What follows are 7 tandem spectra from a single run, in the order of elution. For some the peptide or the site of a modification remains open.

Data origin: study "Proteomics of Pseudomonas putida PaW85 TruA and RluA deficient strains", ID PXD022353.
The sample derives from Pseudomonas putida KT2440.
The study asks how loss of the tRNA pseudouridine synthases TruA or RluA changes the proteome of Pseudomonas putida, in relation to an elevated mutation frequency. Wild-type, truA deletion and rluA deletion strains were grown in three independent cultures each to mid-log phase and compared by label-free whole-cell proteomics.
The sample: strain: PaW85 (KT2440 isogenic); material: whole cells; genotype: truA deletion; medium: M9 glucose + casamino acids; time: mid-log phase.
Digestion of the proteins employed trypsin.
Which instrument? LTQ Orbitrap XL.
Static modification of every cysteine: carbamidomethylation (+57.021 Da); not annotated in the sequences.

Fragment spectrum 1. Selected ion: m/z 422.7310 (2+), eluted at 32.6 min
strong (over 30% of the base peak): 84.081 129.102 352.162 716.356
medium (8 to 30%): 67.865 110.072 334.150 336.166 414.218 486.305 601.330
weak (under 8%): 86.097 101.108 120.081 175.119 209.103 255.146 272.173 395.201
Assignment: KDDTIPR
P(correct): 75%
Also possible: KDDTLPR, 25%
Leucine and isoleucine cannot be told apart here.
Matched peaks, taking the likeliest candidate: y1 +R (175.119), y2 +P (272.173), y4 +TI (486.305), y5 +D (601.330), y6 +D (716.356), y2-NH3 (255.146), a1 (101.108), prec-NH3^2+ (414.218), immonium K-NH3 (84.081), immonium L/I (86.097)

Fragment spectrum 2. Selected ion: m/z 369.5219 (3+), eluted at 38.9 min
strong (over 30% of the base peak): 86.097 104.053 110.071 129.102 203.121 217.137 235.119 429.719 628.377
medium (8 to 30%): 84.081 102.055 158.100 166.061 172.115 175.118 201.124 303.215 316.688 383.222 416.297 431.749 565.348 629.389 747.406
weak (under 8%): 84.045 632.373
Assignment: MDLDDTIKR
P(correct): 99%
Calculated mass: 1105.5438 Da; Precursor mass error: +0.1 ppm; Intensity explained: 34%
Matched peaks: y1 +R (175.118), y2 +K (303.215), y3 +I (416.297), y5 +DT (632.373), y5^2+ (316.688), y6 +D (747.406), immonium K-NH3 (84.081), immonium L/I (86.097), immonium M (104.053)

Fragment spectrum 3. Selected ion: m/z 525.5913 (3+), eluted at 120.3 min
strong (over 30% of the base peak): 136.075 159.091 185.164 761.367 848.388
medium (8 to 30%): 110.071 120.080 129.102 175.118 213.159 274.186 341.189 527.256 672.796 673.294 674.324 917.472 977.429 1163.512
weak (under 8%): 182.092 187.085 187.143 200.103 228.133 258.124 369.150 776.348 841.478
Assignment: LVQAWESSFGEHGK
P(correct): 99%
Calculated mass: 1573.7525 Da; Precursor mass error: -0.3 ppm; Intensity explained: 72%; Protein match: Glutamate 5-kinase (proB, Q88Q07)
Matched peaks: y3 +HGK (341.189), y5 +GE (527.256), y6 +F (674.324), y8 +SS (848.388), y9 +E (977.429), y10 +W (1163.512), b2 +LV (213.159), y1-H2O (129.102), y12-H2O^2+ (672.796), y12-NH3^2+ (673.294), a2 (185.164), internal QA (200.103), internal VQ (228.133), internal AW (258.124), immonium H (110.071), immonium F (120.080), immonium W (159.091)

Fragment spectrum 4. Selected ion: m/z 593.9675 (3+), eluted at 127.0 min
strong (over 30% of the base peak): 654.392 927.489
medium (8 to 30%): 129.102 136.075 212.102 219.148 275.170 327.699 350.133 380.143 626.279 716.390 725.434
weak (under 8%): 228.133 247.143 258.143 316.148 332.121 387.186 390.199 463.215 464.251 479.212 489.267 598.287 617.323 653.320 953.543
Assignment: VFTDYVQPNVQVDQK
P(correct): 99%
Calculated mass: 1778.8839 Da; Precursor mass error: -1.8 ppm; Intensity explained: 55%; Protein match: NLPA lipoprotein (plpB, Q88CL5)
Matched peaks: y2 +QK (275.170), y3 +D (390.199), y4 +V (489.267), y5 +Q (617.323), y6 +V (716.390), y8 +PN (927.489), y8^2+ (464.251), b2 +VF (247.143), b4 +TD (463.215), b5 +Y (626.279), y1-H2O (129.102), y2-NH3 (258.143), a2 (219.148), a5 (598.287), internal PN (212.102), internal VQ (228.133), internal TDY (380.143), internal TDYV (479.212), internal PNVQVD (653.320), immonium Y (136.075)

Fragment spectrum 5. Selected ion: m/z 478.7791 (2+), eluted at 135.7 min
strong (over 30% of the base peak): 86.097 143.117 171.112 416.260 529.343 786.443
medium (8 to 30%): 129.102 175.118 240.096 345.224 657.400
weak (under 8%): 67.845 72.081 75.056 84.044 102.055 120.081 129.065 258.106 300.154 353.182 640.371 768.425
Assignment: GIEQLAGLR
P(correct): 99%
Calculated mass: 955.5451 Da; Precursor mass error: -1.5 ppm; Intensity explained: 93%; Protein match: Succinate dehydrogenase flavoprotein subunit (sdhA, Q88FA7)
Matched peaks: y1 +R (175.118), y3 +GL (345.224), y4 +A (416.260), y5 +L (529.343), y6 +Q (657.400), y7 +E (786.443), b2 +GI (171.112), b3 +E (300.154), y6-NH3 (640.371), a2 (143.117), internal AG (129.065), internal EQ-H2O (240.096), internal EQ (258.106), immonium E-H2O (84.044), immonium L/I (86.097), immonium E (102.055)

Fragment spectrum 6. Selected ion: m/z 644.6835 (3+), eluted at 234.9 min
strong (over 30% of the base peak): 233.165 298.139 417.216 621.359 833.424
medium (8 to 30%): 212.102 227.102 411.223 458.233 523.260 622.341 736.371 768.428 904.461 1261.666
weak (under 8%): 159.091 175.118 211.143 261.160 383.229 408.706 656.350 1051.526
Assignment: FIPEALPLFAPNVNSFR
P(correct): 99%
Calculated mass: 1931.0305 Da; Precursor mass error: -1.0 ppm; Intensity explained: 91%; Protein match: Glutamylpolyamine synthetase (spuB, Q88CJ7)
Matched peaks: y1 +R (175.118), y4 +NSF (523.260), y6 +NV (736.371), y7 +P (833.424), y7^2+ (417.216), y8 +A (904.461), y9 +F (1051.526), y11 +PL (1261.666), b2 +FI (261.160), b7 (768.428), y7-NH3^2+ (408.706), a2 (233.165), internal IP (211.143), internal PN (212.102), internal PE (227.102), internal PEA (298.139), internal IPEA (411.223), internal PEALPL (621.359)

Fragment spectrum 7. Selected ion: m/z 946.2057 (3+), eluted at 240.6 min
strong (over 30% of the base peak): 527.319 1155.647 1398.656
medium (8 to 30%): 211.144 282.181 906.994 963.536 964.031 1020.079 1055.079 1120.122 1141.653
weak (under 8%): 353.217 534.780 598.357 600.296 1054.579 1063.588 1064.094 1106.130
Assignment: RAPAGTAQILTIRNEGYLLSLAPLAAGV
P(correct): 60%
Matched peaks: y6 (527.319), y7 +A (598.357), b17^2+ (906.994), b18^2+ +L (963.536), b19^2+ +L (1020.079), b20^2+ +S (1063.588), b21^2+ +L (1120.122), b22^2+ +A (1155.647), b20-H2O^2+ (1054.579), b20-NH3^2+ (1055.079), internal PL (211.144), internal LAP (282.181), internal APLA (353.217), b18^2+ isotope (964.031), b20^2+ isotope (1064.094)